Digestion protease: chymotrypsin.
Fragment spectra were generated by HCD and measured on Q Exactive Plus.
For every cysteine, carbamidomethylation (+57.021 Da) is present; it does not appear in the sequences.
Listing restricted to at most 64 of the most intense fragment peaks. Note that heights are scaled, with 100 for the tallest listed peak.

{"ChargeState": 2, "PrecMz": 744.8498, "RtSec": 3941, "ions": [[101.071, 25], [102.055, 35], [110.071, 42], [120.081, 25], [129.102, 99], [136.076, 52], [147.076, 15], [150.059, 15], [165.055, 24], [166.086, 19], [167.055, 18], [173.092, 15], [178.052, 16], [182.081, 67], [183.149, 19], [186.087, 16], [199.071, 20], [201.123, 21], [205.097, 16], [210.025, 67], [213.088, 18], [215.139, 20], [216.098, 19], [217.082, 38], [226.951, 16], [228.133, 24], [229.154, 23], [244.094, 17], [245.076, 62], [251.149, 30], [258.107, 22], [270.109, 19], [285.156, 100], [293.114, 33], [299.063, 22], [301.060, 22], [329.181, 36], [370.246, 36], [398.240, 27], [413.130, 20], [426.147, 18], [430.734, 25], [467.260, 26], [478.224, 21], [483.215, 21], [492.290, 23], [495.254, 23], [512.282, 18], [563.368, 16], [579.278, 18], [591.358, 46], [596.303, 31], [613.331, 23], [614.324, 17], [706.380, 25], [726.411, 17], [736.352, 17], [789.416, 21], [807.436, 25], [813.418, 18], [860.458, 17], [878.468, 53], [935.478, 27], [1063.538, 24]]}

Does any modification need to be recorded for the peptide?
Modifications to report: none.

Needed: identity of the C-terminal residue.
Residue: tyrosine (Y).

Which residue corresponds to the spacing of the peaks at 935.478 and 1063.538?
The residue matching the gap of 128.060 is glutamine (Q), residue mass 128.059.

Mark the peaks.
y1 +Y at 182.081, y3 +DE at 426.147, b2 +HL at 251.149, b4 +QL at 492.290, b5 +V at 591.358, b6 +D at 706.380, b7 +T at 807.436, b8 +A at 878.468, b9 +G at 935.478, b10 +Q at 1063.538, y2-H2O at 293.114, b7-H2O at 789.416, b8-H2O at 860.458, b8-H2O 2+ at 430.734, prec-NH3 2+ at 736.352, imm Q at 101.071, imm E at 102.055, imm H at 110.071, imm Y at 136.076

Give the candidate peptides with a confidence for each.
HLQLVDTAGQDEY - near certain, 99%

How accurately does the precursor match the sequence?
Calculation gives m/z 744.8519, hence an error of -2.8 ppm.

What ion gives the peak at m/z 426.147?
At m/z 426.147: y3, corresponding to the last 3 residues (DEY), charge 1+.

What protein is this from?
GTP-binding protein Rheb (RHEB, Q15382), residues 55 to 67.

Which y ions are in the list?
y1 and y3.